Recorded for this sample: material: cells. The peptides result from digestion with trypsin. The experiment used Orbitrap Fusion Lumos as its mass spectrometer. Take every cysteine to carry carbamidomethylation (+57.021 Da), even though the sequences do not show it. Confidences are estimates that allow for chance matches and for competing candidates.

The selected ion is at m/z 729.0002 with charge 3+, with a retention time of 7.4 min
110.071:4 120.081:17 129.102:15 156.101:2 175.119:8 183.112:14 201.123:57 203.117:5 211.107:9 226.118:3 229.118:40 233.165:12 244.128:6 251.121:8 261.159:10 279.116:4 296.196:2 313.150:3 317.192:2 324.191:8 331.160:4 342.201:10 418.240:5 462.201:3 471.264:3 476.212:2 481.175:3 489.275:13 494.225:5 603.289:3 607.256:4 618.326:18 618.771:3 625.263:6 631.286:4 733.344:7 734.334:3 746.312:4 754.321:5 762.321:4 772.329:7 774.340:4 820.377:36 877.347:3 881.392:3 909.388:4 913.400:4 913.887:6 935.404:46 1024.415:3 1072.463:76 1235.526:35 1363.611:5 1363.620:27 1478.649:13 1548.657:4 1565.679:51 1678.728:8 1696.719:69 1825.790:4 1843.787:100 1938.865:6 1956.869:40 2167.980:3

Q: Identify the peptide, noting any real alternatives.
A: EVIFMSDKYHDSDEATAAR, confident

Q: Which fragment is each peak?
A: 110.07 [Imm-H], 120.08 [Imm-F], 175.12 [y1], 201.12 [a2], 211.11 [b2-H2O], 229.12 [b2], 233.17 [internal IF-CO], 244.13 [internal DK], 251.12 [internal FM-CO], 261.16 [internal IF], 279.12 [internal FM], 313.15 [internal SDK-H2O], 317.19 [y3], 324.19 [b3-H2O], 331.16 [internal SDK], 342.20 [b3], 418.24 [y4], 462.20 [internal MSDK], 471.26 [b4-H2O], 481.18 [internal FMSD], 494.23 [internal SDKY], 733.34 [y7], 774.34 [y14-H2O(2+)], 820.38 [y8], 913.40 [y16-H2O(2+)], 913.89 [y16-NH3(2+)], 935.40 [y9], 1072.46 [y10], 1235.53 [y11], 1363.62 [y12], 1478.65 [y13], 1548.66 [y14-NH3], 1565.68 [y14], 1696.72 [b14], 1825.79 [y16-H2O], 1843.79 [y16], 1938.87 [y17-H2O], 1956.87 [y17]

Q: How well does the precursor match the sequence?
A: The calculated value is m/z 729.0004, and the resulting error is -0.3 ppm.